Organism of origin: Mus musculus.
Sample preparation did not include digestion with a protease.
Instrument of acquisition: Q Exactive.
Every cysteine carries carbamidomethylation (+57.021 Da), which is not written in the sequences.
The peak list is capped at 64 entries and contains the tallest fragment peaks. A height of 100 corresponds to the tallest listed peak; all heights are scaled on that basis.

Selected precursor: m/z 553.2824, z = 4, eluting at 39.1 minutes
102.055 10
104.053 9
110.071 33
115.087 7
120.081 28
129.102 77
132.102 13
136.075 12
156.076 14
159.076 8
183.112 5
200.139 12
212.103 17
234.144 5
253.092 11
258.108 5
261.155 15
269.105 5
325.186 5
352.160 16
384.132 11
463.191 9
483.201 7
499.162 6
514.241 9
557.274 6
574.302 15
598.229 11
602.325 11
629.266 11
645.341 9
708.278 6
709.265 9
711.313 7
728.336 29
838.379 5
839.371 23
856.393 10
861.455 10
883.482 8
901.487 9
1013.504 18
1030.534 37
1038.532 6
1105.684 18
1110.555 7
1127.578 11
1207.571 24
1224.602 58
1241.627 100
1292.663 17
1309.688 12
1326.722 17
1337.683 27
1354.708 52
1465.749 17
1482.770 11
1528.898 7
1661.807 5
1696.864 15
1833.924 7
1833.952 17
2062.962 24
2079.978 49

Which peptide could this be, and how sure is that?
KAKMDAKQEPNLQVDHMNL (99%)

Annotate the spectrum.
y1 132.102
y4 514.241
y5 629.266
y6 728.336
y7 856.393
b2 200.139
b5 574.302
b6 645.341
b8 901.487
b9 1030.534
b10 1127.578
b11 1241.627
b12 1354.708
b13 1482.770
b15 1696.864
b16 1833.924
y6-NH3 711.313
y7-H2O 838.379
y7-NH3 839.371
b2-NH3 183.112
b5-NH3 557.274
b8-H2O 883.482
b9-NH3 1013.504
b10-NH3 1110.555
b11-NH3 1224.602
b12-NH3 1337.683
b13-NH3 1465.749
a12 1326.722
internal-PN 212.103
internal-DH 253.092
internal-QE 258.108
internal-HM 269.105
internal-PNL 325.186
internal-VDH 352.160
internal-DHM 384.132
internal-VDHM 483.201
E immonium 102.055
M immonium 104.053
H immonium 110.071

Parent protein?
Nucleobindin-1 (Nucb1, Q02819), residues 115 to 133.

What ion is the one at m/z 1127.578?
Peak at m/z 1127.578, assigned b10: the first 10 residues (KAKMDAKQEP), charge 1+.

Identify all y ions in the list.
y1, y4, y5, y6 and y7.